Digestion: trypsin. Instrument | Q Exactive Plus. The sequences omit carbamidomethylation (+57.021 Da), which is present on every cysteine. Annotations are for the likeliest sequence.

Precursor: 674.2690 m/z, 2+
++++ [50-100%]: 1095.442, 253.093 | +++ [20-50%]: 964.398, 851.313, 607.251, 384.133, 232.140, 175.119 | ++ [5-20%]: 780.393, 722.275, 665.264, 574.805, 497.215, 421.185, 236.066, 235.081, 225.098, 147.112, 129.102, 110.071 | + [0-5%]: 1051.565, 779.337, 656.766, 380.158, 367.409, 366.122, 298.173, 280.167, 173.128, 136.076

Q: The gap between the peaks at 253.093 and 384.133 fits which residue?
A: The spacing of 131.040 matches methionine (M), whose residue mass is 131.040.

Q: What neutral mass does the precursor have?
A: Multiplying (m/z − 1.00728) by 2 gives a neutral mass of 1346.523 Da.

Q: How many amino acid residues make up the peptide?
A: The peptide is 11 residues long.

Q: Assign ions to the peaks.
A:
- 175.119: y1 +R
- 421.185: y3 +MD
- 607.251: y5 +AD
- 722.275: y6 +D
- 851.313: y7 +E
- 964.398: y8 +L
- 1095.442: y9 +M
- 253.093: b2 +DH
- 384.133: b3 +M
- 497.215: b4 +L
- 235.081: b2-H2O
- 366.122: b3-H2O
- 225.098: a2
- 665.264: p-H2O²⁺
- 110.071: imm. H

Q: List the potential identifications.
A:
#1 DHMLEDADMDR 99%

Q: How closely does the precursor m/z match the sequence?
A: The calculated m/z comes out at 674.2688, for an error of +0.3 ppm.